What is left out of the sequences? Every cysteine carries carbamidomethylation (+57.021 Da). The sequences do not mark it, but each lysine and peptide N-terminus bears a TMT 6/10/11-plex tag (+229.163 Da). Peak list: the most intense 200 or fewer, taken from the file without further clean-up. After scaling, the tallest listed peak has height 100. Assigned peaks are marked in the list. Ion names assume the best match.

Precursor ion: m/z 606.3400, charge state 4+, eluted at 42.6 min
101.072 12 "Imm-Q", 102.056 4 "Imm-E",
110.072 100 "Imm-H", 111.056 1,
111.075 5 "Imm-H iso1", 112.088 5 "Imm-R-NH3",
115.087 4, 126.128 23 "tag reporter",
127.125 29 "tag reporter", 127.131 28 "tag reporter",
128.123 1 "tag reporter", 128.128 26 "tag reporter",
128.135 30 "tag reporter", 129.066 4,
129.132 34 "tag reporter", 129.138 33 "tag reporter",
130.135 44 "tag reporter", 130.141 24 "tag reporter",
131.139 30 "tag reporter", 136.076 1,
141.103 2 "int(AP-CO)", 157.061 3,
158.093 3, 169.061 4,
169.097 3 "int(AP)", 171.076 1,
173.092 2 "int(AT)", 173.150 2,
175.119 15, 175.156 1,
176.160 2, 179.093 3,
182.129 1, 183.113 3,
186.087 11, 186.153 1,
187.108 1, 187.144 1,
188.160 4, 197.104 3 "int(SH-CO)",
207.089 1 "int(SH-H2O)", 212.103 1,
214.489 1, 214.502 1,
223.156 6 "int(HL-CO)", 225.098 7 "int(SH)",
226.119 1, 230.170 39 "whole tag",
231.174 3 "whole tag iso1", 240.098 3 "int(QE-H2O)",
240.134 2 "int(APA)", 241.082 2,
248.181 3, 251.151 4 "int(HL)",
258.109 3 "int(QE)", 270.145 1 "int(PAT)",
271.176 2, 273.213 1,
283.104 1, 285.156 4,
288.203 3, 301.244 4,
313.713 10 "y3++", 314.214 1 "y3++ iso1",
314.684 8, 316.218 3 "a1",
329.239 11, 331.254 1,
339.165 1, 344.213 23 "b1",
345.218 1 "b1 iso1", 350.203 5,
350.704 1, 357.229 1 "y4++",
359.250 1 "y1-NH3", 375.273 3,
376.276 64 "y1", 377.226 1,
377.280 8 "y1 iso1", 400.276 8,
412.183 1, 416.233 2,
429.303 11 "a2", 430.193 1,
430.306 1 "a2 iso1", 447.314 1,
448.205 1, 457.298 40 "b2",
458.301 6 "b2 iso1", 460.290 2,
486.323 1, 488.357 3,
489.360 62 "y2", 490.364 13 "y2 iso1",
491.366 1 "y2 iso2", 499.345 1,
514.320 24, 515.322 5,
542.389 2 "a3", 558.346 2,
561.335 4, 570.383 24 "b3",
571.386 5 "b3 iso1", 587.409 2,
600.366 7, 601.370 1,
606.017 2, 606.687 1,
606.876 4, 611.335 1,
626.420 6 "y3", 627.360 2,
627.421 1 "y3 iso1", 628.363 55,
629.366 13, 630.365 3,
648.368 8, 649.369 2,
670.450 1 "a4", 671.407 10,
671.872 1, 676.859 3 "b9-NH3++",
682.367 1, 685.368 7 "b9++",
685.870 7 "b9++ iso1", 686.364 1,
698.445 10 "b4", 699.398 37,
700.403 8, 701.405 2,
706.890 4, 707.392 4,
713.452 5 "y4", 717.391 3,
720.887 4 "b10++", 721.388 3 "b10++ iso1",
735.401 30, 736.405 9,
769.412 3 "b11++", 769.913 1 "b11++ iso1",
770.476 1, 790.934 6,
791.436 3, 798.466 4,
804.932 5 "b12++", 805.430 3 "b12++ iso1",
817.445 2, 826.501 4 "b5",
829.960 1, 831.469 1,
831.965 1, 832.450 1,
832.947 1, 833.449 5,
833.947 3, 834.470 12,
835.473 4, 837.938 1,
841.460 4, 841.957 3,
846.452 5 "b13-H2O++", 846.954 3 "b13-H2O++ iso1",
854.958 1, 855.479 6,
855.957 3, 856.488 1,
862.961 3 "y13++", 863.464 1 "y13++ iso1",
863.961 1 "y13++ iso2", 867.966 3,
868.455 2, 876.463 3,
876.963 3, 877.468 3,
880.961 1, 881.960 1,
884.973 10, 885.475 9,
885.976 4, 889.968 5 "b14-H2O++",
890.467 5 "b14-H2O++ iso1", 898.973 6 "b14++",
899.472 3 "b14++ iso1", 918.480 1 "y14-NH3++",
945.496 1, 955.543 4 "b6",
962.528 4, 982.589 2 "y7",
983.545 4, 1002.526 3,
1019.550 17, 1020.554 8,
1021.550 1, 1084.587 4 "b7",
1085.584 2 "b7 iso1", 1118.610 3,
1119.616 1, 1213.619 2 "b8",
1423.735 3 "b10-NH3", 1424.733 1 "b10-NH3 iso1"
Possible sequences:
#1 NLLQQEEERAPATSHLK (confidence 90%)
Mods: only the fixed ones | Elemental formula: C99[13C]8H178N28[15N]2O33 | Precursor error: -3.0 ppm | From protein: Microtubule-associated protein (Map4, A0A0G2JFH2) | Location: 240-256 | Neutral mass: 2421.331 Da | Order taken from the database: none

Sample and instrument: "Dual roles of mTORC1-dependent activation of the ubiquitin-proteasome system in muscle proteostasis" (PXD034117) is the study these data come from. This one is from Mus musculus. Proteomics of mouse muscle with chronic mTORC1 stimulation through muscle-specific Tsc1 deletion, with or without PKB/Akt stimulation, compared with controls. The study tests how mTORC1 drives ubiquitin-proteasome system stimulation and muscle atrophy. The sample: material: skeletal muscle. Peptides were produced with trypsin as the protease. Spectra were acquired on Q Exactive HF.